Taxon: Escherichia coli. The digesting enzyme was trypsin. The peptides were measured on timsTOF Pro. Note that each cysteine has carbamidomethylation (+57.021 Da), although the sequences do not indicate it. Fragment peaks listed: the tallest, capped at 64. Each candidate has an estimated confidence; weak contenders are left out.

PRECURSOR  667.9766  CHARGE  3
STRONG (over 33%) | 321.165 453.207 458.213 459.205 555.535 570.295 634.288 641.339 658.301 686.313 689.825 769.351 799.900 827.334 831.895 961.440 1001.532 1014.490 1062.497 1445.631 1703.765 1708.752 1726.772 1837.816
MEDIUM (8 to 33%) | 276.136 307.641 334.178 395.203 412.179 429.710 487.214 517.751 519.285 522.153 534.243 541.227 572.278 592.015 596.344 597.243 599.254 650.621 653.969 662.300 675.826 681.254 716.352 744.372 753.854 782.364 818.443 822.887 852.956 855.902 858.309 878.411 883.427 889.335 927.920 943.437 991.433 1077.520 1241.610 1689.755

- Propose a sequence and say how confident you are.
    FQYGQHTVTLETGM(+15.99)M(+15.99)AR [0.99]

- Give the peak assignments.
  {"b2": 276.136, "y5": 597.243, "precursor-NH3^3": 662.300, "y12^2": 689.825, "y13^2": 753.854, "y14^2": 782.364, "y7": 827.334, "y16^2": 927.920, "b8-H2O": 943.437, "b8": 961.440, "b9": 1062.497, "y11": 1241.610, "y15-H2O": 1708.752, "y15": 1726.772, "y16-NH3": 1837.816}

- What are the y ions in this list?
  y5, y7, y11, y12, y13, y14, y15 and y16.

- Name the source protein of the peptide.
  Polyribonucleotide nucleotidyltransferase (pnp, Q8X9M3), residues 9 to 25.

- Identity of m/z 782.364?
  m/z 782.364: y14^2, the last 14 residues (GQHTVTLETGMMAR), charge 2+.

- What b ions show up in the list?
  b2, b8 and b9.